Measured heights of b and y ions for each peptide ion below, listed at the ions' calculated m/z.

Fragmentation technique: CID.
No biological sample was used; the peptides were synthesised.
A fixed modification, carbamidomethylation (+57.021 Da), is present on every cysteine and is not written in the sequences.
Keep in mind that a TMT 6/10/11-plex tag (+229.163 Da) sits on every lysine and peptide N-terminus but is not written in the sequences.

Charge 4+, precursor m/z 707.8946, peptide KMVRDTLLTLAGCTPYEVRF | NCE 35
322.19: 6 [y2]
405.71: 14 [y6++]
421.26: 7 [y3]
456.23: 7 [y7++]
472.63: 3 [b8+++]
506.31: 10 [b9+++]
536.25: 3 [y8++]
544.01: 43 [b10+++]
550.30: 9 [y4]
564.76: 3 [y9++]
567.69: 100 [b11+++]
586.70: 61 [b12+++]
595.36: 3 [b6++]
600.28: 1 [y10++]
640.04: 26 [b13+++]
651.90: 9 [b7++]
656.82: 3 [y11++]
671.35: 4 [y17+++]
673.72: 68 [b14+++]
713.36: 6 [y5]
758.97: 20 [b9++]
760.43: 6 [b16+++]
803.44: 23 [b17+++]
810.41: 71 [y6]
815.51: 25 [b10++]
836.46: 19 [b18+++]
851.03: 32 [b11++]
870.95: 1 [y15++]
879.54: 29 [b12++]
888.50: 10 [b19+++]
911.46: 16 [y7]
959.55: 9 [b13++]
1010.08: 25 [b14++]
1071.49: 6 [y8]
1128.51: 13 [y9]
1199.55: 4 [y10]
1204.66: 1 [b17++]

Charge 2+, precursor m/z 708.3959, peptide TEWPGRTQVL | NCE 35
231.17: 2 [y2]
331.22: 13 [b1]
359.23: 4 [y3]
460.28: 66 [y4]
478.76: 20 [b6++]
529.29: 16 [b7++]
543.29: 3 [y9++]
593.31: 63 [b8++]
616.38: 3 [y5]
642.85: 100 [b9++]
646.34: 66 [b3]
673.40: 7 [y6]
743.39: 2 [b4]
770.45: 68 [y7]
800.41: 7 [b5]
956.52: 70 [b6]
1057.56: 5 [b7]
1085.57: 21 [y9]
1185.62: 4 [b8]

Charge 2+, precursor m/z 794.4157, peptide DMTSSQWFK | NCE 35
345.20: 72 [b1]
376.28: 71 [y1]
476.24: 43 [b2]
523.34: 100 [y2]
577.29: 43 [b3]
622.32: 2 [y8++]
664.32: 32 [b4]
709.42: 97 [y3]
751.35: 44 [b5]
837.48: 26 [y4]
879.41: 81 [b6]
924.51: 51 [y5]
1011.55: 74 [y6]
1065.49: 71 [b7]
1112.59: 70 [y7]
1212.56: 57 [b8]
1243.63: 71 [y8]

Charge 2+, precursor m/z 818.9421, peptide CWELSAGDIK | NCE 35
376.28: 22 [y1]
390.20: 16 [b1]
489.36: 100 [y2]
576.28: 10 [b2]
604.39: 5 [y3]
661.41: 22 [y4]
705.32: 58 [b3]
732.45: 16 [y5]
905.44: 17 [b5]
932.56: 27 [y7]
976.48: 11 [b6]
1033.50: 4 [b7]
1061.60: 12 [y8]
1148.52: 84 [b8]
1247.68: 15 [y9]
1261.61: 9 [b9]

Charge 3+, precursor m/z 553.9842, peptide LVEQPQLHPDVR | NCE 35
175.12: 5 [y1]
274.19: 45 [y2]
312.17: 8 [y5++]
343.25: 6 [b1]
368.71: 1 [y6++]
389.21: 4 [y3]
442.32: 15 [b2]
481.26: 51 [y8++]
486.27: 88 [y4]
545.29: 10 [y9++]
571.37: 33 [b3]
587.84: 48 [b8++]
609.81: 3 [y10++]
623.33: 51 [y5]
636.37: 2 [b9++]
659.35: 6 [y11++]
693.88: 100 [b10++]
699.42: 87 [b4]
736.41: 31 [y6]
743.42: 10 [b11++]
864.47: 3 [y7]
924.54: 16 [b6]
961.52: 9 [y8]
1037.62: 25 [b7]

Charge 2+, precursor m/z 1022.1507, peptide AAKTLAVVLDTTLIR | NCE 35
301.21: 1 [b1]
372.24: 4 [b2]
401.29: 3 [y3]
416.25: 2 [y7++]
502.33: 3 [y4]
557.37: 18 [b7++]
603.38: 100 [y5]
607.38: 22 [y11++]
657.90: 2 [y12++]
663.45: 16 [b9++]
718.41: 13 [y6]
720.96: 41 [b10++]
729.50: 22 [b3]
771.49: 12 [b11++]
822.01: 6 [b12++]
830.55: 13 [b4]
831.49: 31 [y7]
836.53: 14 [y13++]
872.05: 30 [y14++]
878.55: 13 [b13++]
930.56: 22 [y8]
935.09: 14 [b14++]
943.63: 51 [b5]
1014.67: 4 [b6]
1029.63: 9 [y9]
1100.67: 19 [y10]
1113.74: 38 [b7]
1212.81: 22 [b8]
1213.75: 24 [y11]
1314.80: 29 [y12]
1325.89: 15 [b9]
1440.92: 98 [b10]
1541.97: 2 [b11]
1643.01: 3 [b12]
1672.06: 4 [y13]
1743.09: 7 [y14]
1756.10: 2 [b13]
1869.18: 14 [b14]

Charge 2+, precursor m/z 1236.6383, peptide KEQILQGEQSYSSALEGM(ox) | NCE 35
465.20: 3 [y4]
536.24: 3 [y5]
587.43: 10 [b1]
623.27: 2 [y6]
710.30: 4 [y7]
716.47: 13 [b2]
756.94: 20 [b9++]
800.46: 21 [b10++]
844.53: 20 [b3]
873.37: 31 [y8]
881.99: 17 [b11++]
925.51: 37 [b12++]
957.61: 36 [b4]
960.40: 37 [y9]
969.02: 31 [b13++]
1004.54: 92 [b14++]
1061.08: 100 [b15++]
1070.70: 44 [b5]
1088.46: 4 [y10]
1125.60: 90 [b16++]
1154.12: 33 [b17++]
1198.76: 53 [b6]
1255.78: 8 [b7]
1274.52: 3 [y12]
1384.82: 34 [b8]
1402.58: 3 [y13]
1512.88: 26 [b9]
1515.66: 3 [y14]
1599.91: 12 [b10]
1762.97: 17 [b11]
1850.01: 9 [b12]
1937.04: 4 [b13]

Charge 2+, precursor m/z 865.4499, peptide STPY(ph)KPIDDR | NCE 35
290.15: 77 [y2]
317.20: 11 [b1]
405.17: 19 [y3]
418.25: 43 [b2]
515.30: 2 [b3]
558.30: 3 [b5++]
608.30: 2 [y7++]
615.31: 35 [y5]
656.83: 18 [y8++]
663.37: 7 [b7++]
707.35: 10 [y9++]
720.88: 12 [b8++]
758.33: 9 [b4]
778.39: 43 [b9++]
972.57: 7 [y6]
1115.59: 24 [b5]
1212.64: 2 [b6]
1215.60: 16 [y7]
1312.65: 49 [y8]
1325.73: 23 [b7]
1413.70: 7 [y9]
1440.75: 100 [b8]
1555.78: 43 [b9]